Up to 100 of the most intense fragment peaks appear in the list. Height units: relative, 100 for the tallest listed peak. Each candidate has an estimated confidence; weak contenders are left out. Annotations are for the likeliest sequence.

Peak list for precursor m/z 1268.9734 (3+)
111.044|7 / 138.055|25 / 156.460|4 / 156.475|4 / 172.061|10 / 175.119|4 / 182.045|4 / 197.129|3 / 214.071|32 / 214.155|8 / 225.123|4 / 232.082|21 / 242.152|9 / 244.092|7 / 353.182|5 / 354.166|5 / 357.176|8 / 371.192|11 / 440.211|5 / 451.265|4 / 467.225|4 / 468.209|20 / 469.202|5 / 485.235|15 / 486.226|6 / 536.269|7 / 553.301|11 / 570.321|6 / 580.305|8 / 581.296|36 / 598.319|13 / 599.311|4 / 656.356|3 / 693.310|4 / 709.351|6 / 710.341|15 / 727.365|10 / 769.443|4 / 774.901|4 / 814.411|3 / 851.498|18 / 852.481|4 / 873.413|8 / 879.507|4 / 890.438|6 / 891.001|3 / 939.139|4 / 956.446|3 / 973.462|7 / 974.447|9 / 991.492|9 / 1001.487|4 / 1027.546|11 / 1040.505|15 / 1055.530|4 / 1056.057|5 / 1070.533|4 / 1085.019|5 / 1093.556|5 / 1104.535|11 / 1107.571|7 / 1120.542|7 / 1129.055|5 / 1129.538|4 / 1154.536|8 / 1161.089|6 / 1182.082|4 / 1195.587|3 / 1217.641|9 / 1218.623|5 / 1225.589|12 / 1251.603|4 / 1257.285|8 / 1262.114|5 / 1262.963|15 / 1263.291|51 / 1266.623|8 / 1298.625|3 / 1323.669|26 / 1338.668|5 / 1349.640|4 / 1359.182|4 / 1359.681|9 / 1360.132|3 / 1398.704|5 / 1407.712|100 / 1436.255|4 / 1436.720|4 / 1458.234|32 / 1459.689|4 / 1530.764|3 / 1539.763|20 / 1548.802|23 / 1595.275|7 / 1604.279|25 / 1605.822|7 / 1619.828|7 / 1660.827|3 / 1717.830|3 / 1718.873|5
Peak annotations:
- 175.12: y1+
- 214.16: a2+
- 225.12: b2-NH3+
- 242.15: b2+
- 244.09: EN internal
- 353.18: b3-H2O+
- 354.17: b3-NH3+
- 357.18: LEN internal
- 371.19: b3+
- 451.27: y3+
- 467.23: b4-H2O+
- 468.21: b4-NH3+
- 485.24: b4+
- 570.32: a5+
- 580.31: y4+
- 581.30: b5-NH3+
- 598.32: b5+
- 709.35: b6-H2O+
- 710.34: b6-NH3+
- 727.37: b6+
- 774.90: y13++
- 814.41: y6+
- 873.41: b7-NH3+
- 890.44: b7+
- 973.46: b8-H2O+
- 974.45: b8-NH3+
- 991.49: b8+
- 1040.51: y8+
- 1070.53: b9-H2O+
- 1085.02: b20-NH3++
- 1104.54: y20++
- 1120.54: b21-NH3++
- 1129.06: b21++
- 1154.54: y9+
- 1161.09: y21++
- 1217.64: y22++
- 1225.59: y10+
- 1262.96: parent-H2O+++
- 1263.29: parent-NH3+++
- 1266.62: y23-NH3++
- 1323.67: y24++
- 1338.67: y11+
- 1359.18: y25++
- 1359.68: y25++ isotope
- 1398.70: y26-H2O++
- 1407.71: y26++
- 1458.23: y27++
- 1530.76: y28-H2O++
- 1539.76: y28++
- 1548.80: y13+
- 1595.28: y29-H2O++
- 1604.28: y29++
- 1619.83: y14+
- 1660.83: y30++
- 1717.83: y31++
Proposed peptides:
* QLENIEYTPAPDIIHEGAGHAPIIANPEYAEYLR - firm
Chemical formula: C172H258N44O54
Monoisotopic mass: 3803.8795 Da
Precursor error: +5.0 ppm
Explained intensity: 69%
Protein's organism: Cellulophaga lytica
Neutral mass: 3803.898 Da
Stretches of unproven order: Q1-L2, P11-D12, H15-H20, P22-I23, P27-E28, Y29-A30, Y32-L33

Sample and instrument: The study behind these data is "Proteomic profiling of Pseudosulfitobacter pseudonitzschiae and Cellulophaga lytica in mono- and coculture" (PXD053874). The study covers Cellulophaga lytica and Pseudosulfitobacter pseudonitzschiae. Recorded for this sample: material: cells from agar colonies; medium: RMAR agar (1.2% agar). Digestion enzyme: trypsin. Recorded with HCD fragmentation (instrument: Orbitrap Exploris 480).